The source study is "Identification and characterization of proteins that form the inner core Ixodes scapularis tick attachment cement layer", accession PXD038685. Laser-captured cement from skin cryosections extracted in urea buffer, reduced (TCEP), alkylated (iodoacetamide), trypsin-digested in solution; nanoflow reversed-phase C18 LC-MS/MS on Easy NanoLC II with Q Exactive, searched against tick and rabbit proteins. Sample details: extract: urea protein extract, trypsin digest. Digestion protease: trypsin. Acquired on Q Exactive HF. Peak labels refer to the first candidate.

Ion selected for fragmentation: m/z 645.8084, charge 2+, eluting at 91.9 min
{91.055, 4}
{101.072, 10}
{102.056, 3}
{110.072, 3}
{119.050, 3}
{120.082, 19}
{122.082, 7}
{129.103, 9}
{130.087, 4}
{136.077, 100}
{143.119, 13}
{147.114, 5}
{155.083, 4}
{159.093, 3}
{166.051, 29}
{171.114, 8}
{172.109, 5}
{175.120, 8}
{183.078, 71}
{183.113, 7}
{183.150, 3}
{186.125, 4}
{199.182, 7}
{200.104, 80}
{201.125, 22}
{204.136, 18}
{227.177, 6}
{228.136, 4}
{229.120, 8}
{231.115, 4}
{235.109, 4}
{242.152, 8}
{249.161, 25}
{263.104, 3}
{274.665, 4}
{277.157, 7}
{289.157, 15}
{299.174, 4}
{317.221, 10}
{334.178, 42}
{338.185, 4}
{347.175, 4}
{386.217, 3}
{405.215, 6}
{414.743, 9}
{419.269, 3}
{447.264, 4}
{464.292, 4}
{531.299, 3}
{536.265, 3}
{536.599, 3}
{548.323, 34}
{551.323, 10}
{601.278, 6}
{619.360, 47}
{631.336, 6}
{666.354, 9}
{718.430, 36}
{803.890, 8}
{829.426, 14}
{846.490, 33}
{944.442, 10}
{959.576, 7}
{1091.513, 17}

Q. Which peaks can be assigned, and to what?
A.
  136.077 Y immonium
  200.104 b(2)
  183.078 b(2)-NH3
  120.082 F immonium
  204.136 y(2)
  1091.513 y(9)
  143.119 int LG-CO
  317.221 y(3)
  944.442 y(8)
  551.323 y(5)
  101.072 Q immonium
  666.354 y(6)
  129.103 y(1)-H2O
  171.114 int LG
  405.215 int SFLG
  172.109 a(2)
  147.114 y(1)
  130.087 y(1)-NH3
  447.264 y(4)-NH3
  186.125 y(2)-H2O
  464.292 y(4)
  347.175 b(3)
  235.109 int SF
  263.104 int FD

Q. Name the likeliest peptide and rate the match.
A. AQFDYDSFLGK (confidence 99%)

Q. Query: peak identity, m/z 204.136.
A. The signal at m/z 204.136 is annotated y(2): the last 2 residues (GK), charge 1+.

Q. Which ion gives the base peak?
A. m/z 136.077, ion Y immonium, the immonium ion of tyrosine.